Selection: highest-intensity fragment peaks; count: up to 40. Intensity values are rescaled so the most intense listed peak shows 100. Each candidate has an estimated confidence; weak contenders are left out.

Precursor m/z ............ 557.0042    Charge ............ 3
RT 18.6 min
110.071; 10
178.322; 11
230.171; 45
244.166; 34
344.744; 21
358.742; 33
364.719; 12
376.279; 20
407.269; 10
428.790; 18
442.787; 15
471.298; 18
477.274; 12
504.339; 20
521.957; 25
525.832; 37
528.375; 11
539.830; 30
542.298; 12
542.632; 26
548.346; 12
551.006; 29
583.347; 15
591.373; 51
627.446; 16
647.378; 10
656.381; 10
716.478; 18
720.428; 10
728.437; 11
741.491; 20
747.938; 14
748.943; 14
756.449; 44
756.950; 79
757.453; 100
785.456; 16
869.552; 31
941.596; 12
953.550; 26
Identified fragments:
376.279 → y1 +K(tmt)
504.339 → y2 +Q
591.373 → y3 +S
728.437 → y4 +H
364.719 → y4++
785.456 → y5 +G
953.550 → y7 +PA
477.274 → y7++
716.478 → b2 +(tmt)-K(tmt)E
358.742 → b2++
407.269 → b3++ +P
442.787 → b4++ +A
941.596 → b5 +G
471.298 → b5++
539.830 → b6++ +H
583.347 → b7++ +S
647.378 → b8++ +Q
551.006 → parent-H2O+++
110.071 → H immonium
230.171 → cleaved tag
Call: (tmt)-K(tmt)EPAGHSQK(tmt) (prob. 99%)
Molecular formula: C65[13C]12H128N17[15N]3O20 | Explained intensity: 43% | Bond coverage: 7 of 8 | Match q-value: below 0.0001 | Protein match: Protein RRP5 homolog (PDCD11, Q14690) | Location: 620-628 | Order not shown by the fragments: K1-E2

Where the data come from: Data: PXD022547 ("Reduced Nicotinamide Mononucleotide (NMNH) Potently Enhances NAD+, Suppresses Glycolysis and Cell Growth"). Source organism: Homo sapiens. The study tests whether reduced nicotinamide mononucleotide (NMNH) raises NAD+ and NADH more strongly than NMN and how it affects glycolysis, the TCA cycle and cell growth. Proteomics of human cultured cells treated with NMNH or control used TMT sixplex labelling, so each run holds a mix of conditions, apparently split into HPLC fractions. Sample conditions: material: cultured cells. The digesting enzyme was trypsin. Peptides were fragmented with HCD and the spectra were recorded on Orbitrap Fusion Lumos.